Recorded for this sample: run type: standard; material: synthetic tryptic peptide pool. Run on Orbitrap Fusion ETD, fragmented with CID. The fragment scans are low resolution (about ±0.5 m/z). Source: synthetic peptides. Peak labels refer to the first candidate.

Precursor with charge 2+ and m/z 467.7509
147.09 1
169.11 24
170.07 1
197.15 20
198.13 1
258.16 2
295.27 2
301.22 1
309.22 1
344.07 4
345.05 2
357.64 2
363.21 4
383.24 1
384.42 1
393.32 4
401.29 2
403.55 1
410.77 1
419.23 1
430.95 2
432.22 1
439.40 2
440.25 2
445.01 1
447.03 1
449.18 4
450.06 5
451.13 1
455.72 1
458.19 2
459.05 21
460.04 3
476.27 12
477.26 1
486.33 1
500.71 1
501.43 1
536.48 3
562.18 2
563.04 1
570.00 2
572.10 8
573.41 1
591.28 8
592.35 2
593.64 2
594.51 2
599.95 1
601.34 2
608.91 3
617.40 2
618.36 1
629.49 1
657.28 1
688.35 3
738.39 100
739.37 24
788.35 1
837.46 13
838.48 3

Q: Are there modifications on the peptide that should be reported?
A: No, nothing to report.

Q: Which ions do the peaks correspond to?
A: 363.21 -> y3, 476.27 -> y4, 591.28 -> y5, 738.39 -> y6, 837.46 -> y7, 197.15 -> b2, 344.07 -> b3, 572.10 -> b5, 458.19 -> y4-H2O, 169.11 -> a2, 477.26 -> y4 M+1, 592.35 -> y5 M+1, 739.37 -> y6 M+1, 838.48 -> y7 M+1

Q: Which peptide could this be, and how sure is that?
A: PVFDISEK
How sure: confident

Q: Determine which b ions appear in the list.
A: b2, b3 and b5.

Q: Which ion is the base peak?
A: The peak at m/z 738.39 is the ion y6, which here means the last 6 residues (FDISEK), charge 1+.

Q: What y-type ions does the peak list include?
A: y3, y4, y5, y6 and y7.